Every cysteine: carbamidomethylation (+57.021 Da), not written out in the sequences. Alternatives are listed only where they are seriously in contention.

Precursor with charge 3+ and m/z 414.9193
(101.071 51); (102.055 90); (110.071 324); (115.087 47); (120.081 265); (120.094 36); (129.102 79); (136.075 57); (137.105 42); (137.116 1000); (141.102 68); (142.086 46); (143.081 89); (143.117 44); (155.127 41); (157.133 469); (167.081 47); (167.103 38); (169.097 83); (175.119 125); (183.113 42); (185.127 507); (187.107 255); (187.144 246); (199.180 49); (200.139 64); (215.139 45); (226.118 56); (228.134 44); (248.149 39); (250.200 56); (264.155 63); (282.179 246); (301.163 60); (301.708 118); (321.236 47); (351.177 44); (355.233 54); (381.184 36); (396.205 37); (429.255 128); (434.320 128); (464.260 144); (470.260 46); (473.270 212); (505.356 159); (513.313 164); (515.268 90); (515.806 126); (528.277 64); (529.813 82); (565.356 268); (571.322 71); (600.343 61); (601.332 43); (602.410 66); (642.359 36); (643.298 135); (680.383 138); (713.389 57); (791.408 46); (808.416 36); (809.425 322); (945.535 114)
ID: LALK[Label:13C(6)15N(2)]EDK[Label:13C(6)15N(2)]FPR[Label:13C(6)15N(4)] - 99%
Cleavages seen: 7 of 9; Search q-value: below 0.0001; Observed mass: 1241.736 Da; Residues whose order the peaks leave open: L1-A2, K7-F8
Annotation: 282.179 [y2]; 565.356 [y4]; 680.383 [y5]; 809.425 [y6]; 945.535 [y7]; 473.270 [y7^2]; 185.127 [b2]; 434.320 [b4]; 529.813 [b9^2]; 791.408 [y6-18]; 464.260 [y7-18^2]; 157.133 [a2]; 321.236 [internal-ALK[Label:13C(6)15N(2)]]; 381.184 [internal-K[Label:13C(6)15N(2)]ED]; 102.055 [immonium E]; 120.081 [immonium F]

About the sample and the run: Origin (species): Homo sapiens. SILAC-labelled 293T nuclear extract; pull-down with biotinylated H2A or H2AK119ub1 mononucleosomes on streptavidin beads; light and heavy eluates combined, in-gel digested; nano-LC-MS/MS on Easy nLC 1000 with Q Exactive. Sample details: strain: HEK293T; material: nuclear extract pull-down; extract: mononucleosome pull-down, in-gel digest; bait: H2AK119ub1 mononucleosome and unmodified H2A mononucleosome mixed. The sample was digested using trypsin. Peptides were fragmented with HCD and the spectra were recorded on Q Exactive.